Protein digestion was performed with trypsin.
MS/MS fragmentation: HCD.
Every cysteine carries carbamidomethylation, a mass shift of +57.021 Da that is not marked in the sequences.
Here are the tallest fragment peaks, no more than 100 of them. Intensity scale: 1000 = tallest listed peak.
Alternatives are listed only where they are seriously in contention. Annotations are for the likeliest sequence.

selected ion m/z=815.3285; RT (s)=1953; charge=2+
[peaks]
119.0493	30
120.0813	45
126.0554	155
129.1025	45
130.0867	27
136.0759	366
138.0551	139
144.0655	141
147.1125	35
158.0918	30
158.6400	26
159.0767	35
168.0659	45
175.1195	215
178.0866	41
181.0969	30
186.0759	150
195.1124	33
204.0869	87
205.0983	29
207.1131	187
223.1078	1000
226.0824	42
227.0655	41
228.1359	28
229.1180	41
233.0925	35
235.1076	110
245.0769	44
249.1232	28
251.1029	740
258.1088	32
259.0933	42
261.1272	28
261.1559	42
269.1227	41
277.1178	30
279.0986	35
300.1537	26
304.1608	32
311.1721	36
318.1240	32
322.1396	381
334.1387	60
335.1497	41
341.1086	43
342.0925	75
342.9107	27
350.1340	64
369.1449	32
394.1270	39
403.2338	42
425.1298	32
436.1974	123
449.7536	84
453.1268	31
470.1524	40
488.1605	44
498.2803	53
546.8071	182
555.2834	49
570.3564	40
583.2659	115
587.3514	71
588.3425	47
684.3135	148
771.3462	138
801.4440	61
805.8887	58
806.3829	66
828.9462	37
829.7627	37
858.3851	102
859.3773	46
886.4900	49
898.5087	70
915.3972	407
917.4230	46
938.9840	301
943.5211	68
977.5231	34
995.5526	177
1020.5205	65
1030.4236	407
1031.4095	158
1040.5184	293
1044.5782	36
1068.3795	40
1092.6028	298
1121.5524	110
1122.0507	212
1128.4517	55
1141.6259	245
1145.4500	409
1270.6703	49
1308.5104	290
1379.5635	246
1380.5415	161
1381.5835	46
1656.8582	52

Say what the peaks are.
175.1195 y1 +R, 335.1497 y2 +C, 436.1974 y3 +T, 583.2659 y4 +F, 684.3135 y5 +T, 771.3462 y6 +S, 858.3851 y7 +S, 915.3972 y8 +G, 1030.4236 y9 +D, 1145.4500 y10 +D, 1308.5104 y11 +Y, 1379.5635 y12 +A, 251.1029 b2 +SY, 322.1396 b3 +A, 158.0918 y1-NH3, 318.1240 y2-NH3, 233.0925 b2-H2O, 223.1078 a2, 207.1131 internal YA-CO, 235.1076 internal YA, 249.1232 internal TF, 279.0986 internal YD, 350.1340 internal AYD, 394.1270 internal YDD, 120.0813 immonium F, 136.0759 immonium Y

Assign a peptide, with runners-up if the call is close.
SYAYDDGSSTFTCR
Confidence in the match: very strong, 99%
Could also be: none

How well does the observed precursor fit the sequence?
The mass error is +0.7 ppm, as the calculated m/z is 815.3279.

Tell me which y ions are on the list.
y1, y2, y3, y4, y5, y6, y7, y8, y9, y10, y11 and y12.

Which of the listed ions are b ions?
b2 and b3.

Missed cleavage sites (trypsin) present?
No site was missed.